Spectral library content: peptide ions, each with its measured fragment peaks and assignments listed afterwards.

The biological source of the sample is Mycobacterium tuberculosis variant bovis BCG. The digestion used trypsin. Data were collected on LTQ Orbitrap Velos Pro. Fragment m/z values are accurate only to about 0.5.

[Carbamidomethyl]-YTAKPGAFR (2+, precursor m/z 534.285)
(175.0, 278) [y1] (193.0, 1421) [a1] (194.0, 132)
(200.1, 193) (231.1, 418) (248.1, 138)
(249.1, 1133) (250.1, 149) (259.2, 137)
(276.1, 635) (277.1, 1534) (278.2, 176)
(287.1, 655) (288.1, 150) (294.2, 595) [a2]
(301.2, 143) (304.1, 2469) [b2-H2O] (305.1, 968)
(306.1, 375) (322.1, 1178) [b2 or y2] (358.2, 202)
(373.4, 135) (375.1, 1647) [b3-H2O] (376.0, 314) [b3-H2O isotope]
(388.3, 237) (393.2, 285) (402.3, 231)
(404.0, 210) (420.5, 212) (424.4, 1185) [y8 2+]
(429.4, 502) (450.3, 249) [y4] (451.2, 123)
(458.2, 208) (459.2, 126) (477.6, 173)
(486.1, 499) (487.2, 163) (497.5, 176)
(503.0, 837) (504.0, 170) (511.9, 1722)
(513.0, 333) (515.3, 323) (516.7, 2002)
(517.3, 878) (521.2, 285) [b4] (522.5, 170)
(525.4, 5390) [prec-H2O 2+] (526.3, 159) (547.3, 9999) [y5]
(548.3, 2322) [y5 isotope] (675.4, 2281) [y6 or b6] (676.4, 612)
(727.4, 265) (729.5, 148) (746.4, 5654) [y7]
(747.4, 2046) [y7 isotope] (807.3, 260) (808.4, 132)
(847.5, 904) [y8] (848.6, 370) [y8 isotope] (857.5, 722)
(858.5, 357)
Est. probability: 85%

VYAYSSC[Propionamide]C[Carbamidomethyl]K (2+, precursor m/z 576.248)
(175.0, 217) (235.1, 2976) [a2] (236.0, 382)
(263.0, 2934) [b2] (264.1, 327) (272.1, 192)
(288.2, 160) (307.2, 200) [y2] (334.1, 2273) [b3]
(335.2, 255) (345.3, 154) (347.2, 269)
(357.2, 161) (372.3, 203) (403.2, 439)
(436.4, 197) (445.2, 323) [y7 2+] (452.3, 207)
(461.5, 276) (469.1, 1324) [a4] (470.2, 258)
(481.2, 666) [y3] (497.2, 1023) [b4] (498.3, 200) [b4 isotope]
(511.2, 396) (523.4, 215) (526.8, 1278) [y8 2+]
(530.2, 174) (531.4, 313) (532.4, 160)
(533.3, 161) (538.0, 199) (539.2, 181)
(540.3, 228) (541.3, 165) (544.3, 144)
(545.3, 313) (553.5, 858) (554.2, 309)
(555.0, 189) (556.1, 203) (557.4, 980)
(558.4, 1450) (559.2, 546) (560.3, 162)
(563.3, 153) (564.1, 177) (566.5, 1302)
(567.3, 1085) (568.2, 1461) [y4] (569.2, 227) [y4 isotope]
(623.3, 228) (624.2, 166) (653.2, 203) [b6-H2O]
(655.2, 4362) [y5] (656.2, 1031) [y5 isotope] (818.3, 4240) [y6]
(819.3, 1229) [y6 isotope] (871.4, 274) [y7-H2O] (889.3, 9999) [y7]
(890.3, 2971) [y7 isotope] (1005.4, 152) (1052.4, 354) [y8]
(1053.4, 162) [y8 isotope]
Est. probability: 90%